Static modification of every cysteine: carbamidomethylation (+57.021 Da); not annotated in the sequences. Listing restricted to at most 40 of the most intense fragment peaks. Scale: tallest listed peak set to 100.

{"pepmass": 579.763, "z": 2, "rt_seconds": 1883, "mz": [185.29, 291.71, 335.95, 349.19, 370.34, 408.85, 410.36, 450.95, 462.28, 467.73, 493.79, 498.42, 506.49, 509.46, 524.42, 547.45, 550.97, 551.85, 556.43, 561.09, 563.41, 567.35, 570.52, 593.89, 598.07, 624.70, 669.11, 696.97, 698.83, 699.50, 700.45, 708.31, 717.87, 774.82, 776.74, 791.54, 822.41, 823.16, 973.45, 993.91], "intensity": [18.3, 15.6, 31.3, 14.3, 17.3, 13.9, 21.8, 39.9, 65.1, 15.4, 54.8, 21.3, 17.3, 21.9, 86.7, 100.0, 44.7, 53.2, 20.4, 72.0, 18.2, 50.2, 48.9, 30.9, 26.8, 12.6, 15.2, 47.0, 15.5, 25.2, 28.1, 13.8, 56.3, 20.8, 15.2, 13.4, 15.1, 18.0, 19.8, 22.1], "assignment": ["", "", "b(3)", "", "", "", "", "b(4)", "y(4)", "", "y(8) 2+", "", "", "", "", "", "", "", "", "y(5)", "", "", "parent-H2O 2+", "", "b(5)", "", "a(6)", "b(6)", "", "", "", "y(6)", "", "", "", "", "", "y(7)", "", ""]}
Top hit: DGYDFVPMSK
Probability correct: 99%
PTMs: none
Molecular formula: C52H75N11O17S
Calculated mass: 1157.5063 Da
Organism: Trichococcus patagoniensis
Order not fixed by the main ion series: D1-G2, P7-K10

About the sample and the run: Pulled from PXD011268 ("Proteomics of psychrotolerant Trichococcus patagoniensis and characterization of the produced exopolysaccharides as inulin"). The sample was sourced from Trichococcus patagoniensis. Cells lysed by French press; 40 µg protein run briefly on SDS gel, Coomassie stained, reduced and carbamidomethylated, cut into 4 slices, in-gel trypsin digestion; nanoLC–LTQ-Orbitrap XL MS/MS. Proteins were subjected to digestion with trypsin. The method of fragmentation was CID. Fragment tolerance: 0.5 m/z.